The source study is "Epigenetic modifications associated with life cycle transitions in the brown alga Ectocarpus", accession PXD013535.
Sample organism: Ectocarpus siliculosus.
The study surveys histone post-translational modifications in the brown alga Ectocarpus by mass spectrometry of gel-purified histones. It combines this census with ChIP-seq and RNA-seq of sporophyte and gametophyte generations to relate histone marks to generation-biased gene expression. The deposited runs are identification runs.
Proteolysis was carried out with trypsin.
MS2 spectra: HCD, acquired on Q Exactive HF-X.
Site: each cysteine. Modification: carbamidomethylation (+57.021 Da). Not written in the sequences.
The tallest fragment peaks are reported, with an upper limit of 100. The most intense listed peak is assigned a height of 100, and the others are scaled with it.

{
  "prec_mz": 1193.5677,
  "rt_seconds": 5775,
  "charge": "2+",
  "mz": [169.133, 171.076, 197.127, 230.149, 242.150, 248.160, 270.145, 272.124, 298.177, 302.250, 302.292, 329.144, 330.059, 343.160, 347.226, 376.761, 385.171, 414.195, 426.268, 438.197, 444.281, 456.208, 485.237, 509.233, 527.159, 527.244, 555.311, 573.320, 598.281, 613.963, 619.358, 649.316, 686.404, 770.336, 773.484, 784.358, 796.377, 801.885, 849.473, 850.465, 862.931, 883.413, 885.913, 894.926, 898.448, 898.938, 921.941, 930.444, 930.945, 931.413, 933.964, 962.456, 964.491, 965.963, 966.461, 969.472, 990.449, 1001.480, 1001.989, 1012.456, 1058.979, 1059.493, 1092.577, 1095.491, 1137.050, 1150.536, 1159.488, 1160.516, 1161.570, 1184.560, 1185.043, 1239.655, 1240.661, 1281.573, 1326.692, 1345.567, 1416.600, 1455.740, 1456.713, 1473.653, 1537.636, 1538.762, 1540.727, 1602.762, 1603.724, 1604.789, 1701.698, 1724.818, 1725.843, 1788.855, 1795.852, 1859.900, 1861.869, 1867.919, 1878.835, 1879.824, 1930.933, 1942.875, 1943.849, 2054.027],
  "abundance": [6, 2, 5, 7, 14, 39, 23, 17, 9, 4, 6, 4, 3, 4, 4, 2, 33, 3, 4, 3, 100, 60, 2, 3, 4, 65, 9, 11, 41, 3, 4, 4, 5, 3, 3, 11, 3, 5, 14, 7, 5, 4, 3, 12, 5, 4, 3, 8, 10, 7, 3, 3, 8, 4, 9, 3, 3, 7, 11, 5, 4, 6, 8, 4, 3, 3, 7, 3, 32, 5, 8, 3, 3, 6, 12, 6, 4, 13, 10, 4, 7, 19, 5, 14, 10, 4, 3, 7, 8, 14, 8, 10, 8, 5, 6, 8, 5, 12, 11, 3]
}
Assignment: (+42.01)-AGVDAAAWM(+15.99)ESFKDYLEPVTK (confidence 99%)
Modifications: acetylation on the N-terminus and oxidation on M9
Precursor mass error: +0.4 ppm
Backbone bonds with an ion: 19 of 20
Taxon: Ectocarpus siliculosus
Identified fragments: 444.281 y4+ | 527.244 b6+ | 456.208 b5+ | 598.281 b7+ | 248.160 y2+ | 385.171 b4+ | 1161.570 p-CH4SO++ | 270.145 b3+ | 1538.762 y13-CH4SO+ | 272.124 internal GVD | 849.473 y7+ | 242.150 a3+ | 1788.855 y14+ | 1602.762 y13+ | 1455.740 y12+ | 894.926 y14++ | 1326.692 y11+ | 1942.875 b17+ | 1001.989 y17++ isotope | 784.358 b8+ | 573.320 y5+ | 930.945 y15++ isotope | 1859.900 y15+ | 555.311 y5-H2O+ | 966.461 y16++ isotope | 298.177 internal PVT | 1092.577 y9+ | 1185.043 p-NH3++ | 930.444 y15++ | 964.491 y8+ | 230.149 y2-H2O+ | 1001.480 y17++ | 1537.636 b14+ | 931.413 b9+ | 169.133 internal PV-CO | 862.931 y14-CH4SO++ | 686.404 y6+ | 1184.560 p-H2O++ | 197.127 internal PV | 1930.933 y16+ | 898.448 y15-CH4SO++ | 801.885 y13++ | 329.144 internal DAAA | 426.268 y4-H2O+ | 965.963 y16++ | 1058.979 y18++ | 343.160 internal GVDA | 1473.653 b14-CH4SO+ | 347.226 y3+ | 509.233 b6-H2O+ | 1240.661 y10+ isotope | 885.913 y14-H2O++ | 1239.655 y10+ | 933.964 y16-CH4SO++ | 1137.050 y20++ | 921.941 y15-NH3++ | 438.197 b5-H2O+ | 171.076 b2+